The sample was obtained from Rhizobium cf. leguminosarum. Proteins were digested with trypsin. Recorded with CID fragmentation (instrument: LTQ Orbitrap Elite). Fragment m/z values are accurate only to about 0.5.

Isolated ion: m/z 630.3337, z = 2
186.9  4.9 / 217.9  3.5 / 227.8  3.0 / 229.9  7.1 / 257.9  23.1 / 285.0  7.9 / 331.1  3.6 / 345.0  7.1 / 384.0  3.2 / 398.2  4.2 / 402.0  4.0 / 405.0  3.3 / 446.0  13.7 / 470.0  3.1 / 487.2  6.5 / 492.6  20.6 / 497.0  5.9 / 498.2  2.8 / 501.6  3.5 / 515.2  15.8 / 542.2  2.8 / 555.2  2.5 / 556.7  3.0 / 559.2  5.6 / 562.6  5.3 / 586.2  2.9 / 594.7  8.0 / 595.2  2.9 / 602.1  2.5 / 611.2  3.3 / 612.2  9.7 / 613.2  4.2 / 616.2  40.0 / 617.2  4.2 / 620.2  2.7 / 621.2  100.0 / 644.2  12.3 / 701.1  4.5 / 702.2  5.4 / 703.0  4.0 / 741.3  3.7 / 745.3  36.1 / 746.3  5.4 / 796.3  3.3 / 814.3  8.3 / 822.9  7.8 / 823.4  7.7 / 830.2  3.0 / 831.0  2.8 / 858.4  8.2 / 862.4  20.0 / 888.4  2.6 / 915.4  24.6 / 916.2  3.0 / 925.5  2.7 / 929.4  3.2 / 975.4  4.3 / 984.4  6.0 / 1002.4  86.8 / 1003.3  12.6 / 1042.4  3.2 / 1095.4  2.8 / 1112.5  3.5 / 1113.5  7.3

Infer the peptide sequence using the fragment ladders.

Precursor m/z 630.3337, charge 2+, neutral mass 1258.653 Da.

The y series goes from the C-terminus, and its starting value is water plus a proton (19.018):
y2 217.9: +198.9 = maybe A + K/Q; order not shown
y3 331.1: +113.2 = L/I
y4 446.0: +114.9 = D
y5 559.2: +113.2 = L/I
y6 616.2: +57.0 = G
y7 745.3: +129.1 = E
y8 858.4: +113.1 = L/I
y9 915.4: +57.0 = G
y10 1002.4: +87.0 = S
MH+ exceeds the last y ion by 257.3, corresponding to maybe A + W, or C(+57.02) + P, or E + K/Q, or R + T; order not shown

b-ion ladder, read starting at the N-terminus, from a single proton (1.007):
b2 257.9: +256.9 = maybe A + W, or C(+57.02) + P, or E + K/Q, or R + T; order not shown
b3 345.0: +87.1 = S
b4 402.0: +57.0 = G
b5 515.2: +113.2 = L/I
b6 644.2: +129.0 = E
b7 701.1: +56.9 = G
b8 814.3: +113.2 = L/I
b9 929.4: +115.1 = D
b10 1042.4: +113.0 = L/I
b11 1113.5: +71.1 = A
Delta (MH+ - H2O - last b): 128.1 = K/Q

Result: {256.9}SGLEGLDLA(K/Q), incomplete where a mass is shown. Read L as L or I.

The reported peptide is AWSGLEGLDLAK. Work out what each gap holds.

256.9: AW, 257.116 by calculation
Peptide mass: 1258.656 Da (calculated).

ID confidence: secure
Annotated peaks: 217.9: y2 | 257.9: b2 | 331.1: y3 | 345.0: b3 | 384.0: b4-18 | 402.0: b4 | 446.0: y4 | 487.2: a5 | 492.6: y10-18^2+ | 497.0: b5-18 | 501.6: y10^2+ | 515.2: b5 | 542.2: y5-17 | 559.2: y5 | 594.7: y11^2+ | 616.2: y6 | 617.2: y6 13C | 621.2: p-18^2+ | 644.2: b6 | 701.1: b7 | 745.3: y7 | 746.3: y7 13C | 796.3: b8-18 | 814.3: b8 | 858.4: y8 | 915.4: y9 | 916.2: y9 13C | 929.4: b9 | 984.4: y10-18 | 1002.4: y10 | 1003.3: y10 13C | 1042.4: b10 | 1095.4: b11-18 | 1113.5: b11